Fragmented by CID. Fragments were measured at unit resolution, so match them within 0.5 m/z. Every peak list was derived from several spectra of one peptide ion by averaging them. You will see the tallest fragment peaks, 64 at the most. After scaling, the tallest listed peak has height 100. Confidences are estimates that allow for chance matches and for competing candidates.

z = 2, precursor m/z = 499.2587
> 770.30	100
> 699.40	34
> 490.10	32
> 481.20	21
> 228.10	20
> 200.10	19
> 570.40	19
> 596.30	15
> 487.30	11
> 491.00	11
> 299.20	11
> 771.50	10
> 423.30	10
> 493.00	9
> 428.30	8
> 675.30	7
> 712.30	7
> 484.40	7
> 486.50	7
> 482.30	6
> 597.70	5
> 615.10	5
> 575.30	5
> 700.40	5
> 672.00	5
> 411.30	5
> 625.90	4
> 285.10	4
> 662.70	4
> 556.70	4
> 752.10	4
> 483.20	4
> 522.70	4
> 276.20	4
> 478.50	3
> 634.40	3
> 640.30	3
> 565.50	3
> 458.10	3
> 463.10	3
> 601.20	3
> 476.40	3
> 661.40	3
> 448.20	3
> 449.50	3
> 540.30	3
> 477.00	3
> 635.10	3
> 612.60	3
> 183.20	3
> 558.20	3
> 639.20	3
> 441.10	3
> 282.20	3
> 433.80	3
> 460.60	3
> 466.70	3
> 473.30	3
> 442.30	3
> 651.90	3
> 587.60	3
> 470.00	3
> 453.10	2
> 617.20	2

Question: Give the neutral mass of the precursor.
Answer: 996.503 Da [(m/z − 1.00728) × 2].

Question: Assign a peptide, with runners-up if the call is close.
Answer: NLAEFFTR [0.99]

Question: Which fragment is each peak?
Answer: {"200.10": "a2", "228.10": "b2", "276.20": "y2", "282.20": "b3-NH3", "299.20": "b3", "411.30": "b4-NH3", "423.30": "y3", "428.30": "b4", "490.10": "precursor-H2O 2+", "570.40": "y4", "575.30": "b5", "699.40": "y5", "700.40": "y5 isotope", "770.30": "y6"}

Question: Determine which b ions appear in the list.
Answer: b2, b3, b4 and b5.

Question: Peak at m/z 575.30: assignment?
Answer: The ion at m/z 575.30 is b5, corresponding to the first 5 residues (NLAEF), charge 1+.

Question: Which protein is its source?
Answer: Phosphatidylserine decarboxylase proenzyme 1, mitochondrial (psd1, O14333), residues 130 to 137.

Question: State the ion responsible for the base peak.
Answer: At m/z 770.30: y6, corresponding to the last 6 residues (AEFFTR), charge 1+.